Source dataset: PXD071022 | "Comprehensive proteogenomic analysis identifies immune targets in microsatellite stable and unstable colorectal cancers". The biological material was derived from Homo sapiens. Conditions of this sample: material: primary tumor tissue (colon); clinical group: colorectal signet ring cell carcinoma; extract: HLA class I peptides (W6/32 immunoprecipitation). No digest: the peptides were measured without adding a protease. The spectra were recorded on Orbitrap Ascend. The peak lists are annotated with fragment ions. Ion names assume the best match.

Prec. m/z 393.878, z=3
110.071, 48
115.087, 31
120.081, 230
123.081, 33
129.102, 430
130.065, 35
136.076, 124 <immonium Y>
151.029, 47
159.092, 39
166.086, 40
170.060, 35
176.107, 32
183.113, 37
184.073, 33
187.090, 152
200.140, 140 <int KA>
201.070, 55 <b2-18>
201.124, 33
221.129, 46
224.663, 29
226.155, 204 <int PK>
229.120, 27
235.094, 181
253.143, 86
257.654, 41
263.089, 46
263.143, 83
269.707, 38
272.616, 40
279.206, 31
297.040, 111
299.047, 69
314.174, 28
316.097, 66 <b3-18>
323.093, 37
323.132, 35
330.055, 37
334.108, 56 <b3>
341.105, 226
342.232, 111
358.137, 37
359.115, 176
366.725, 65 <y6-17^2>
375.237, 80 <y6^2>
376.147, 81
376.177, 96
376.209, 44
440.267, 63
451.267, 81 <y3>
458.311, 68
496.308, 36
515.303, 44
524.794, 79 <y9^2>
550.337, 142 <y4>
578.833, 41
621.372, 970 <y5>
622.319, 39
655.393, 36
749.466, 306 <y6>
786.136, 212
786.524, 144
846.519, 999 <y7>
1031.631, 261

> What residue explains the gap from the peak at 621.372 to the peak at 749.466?
Subtraction gives 128.094, which matches the residue mass of lysine (K) (128.095).

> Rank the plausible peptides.
1. MSDPKAVLRY | 0.99

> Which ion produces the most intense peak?
m/z 846.519 represents y7, namely the last 7 residues (PKAVLRY), charge 1+.

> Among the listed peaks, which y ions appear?
y3, y4, y5, y6, y7 and y9.

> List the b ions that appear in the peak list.
b3.

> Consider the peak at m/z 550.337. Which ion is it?
Assignment for m/z 550.337: y4, i.e. the last 4 residues (VLRY), charge 1+.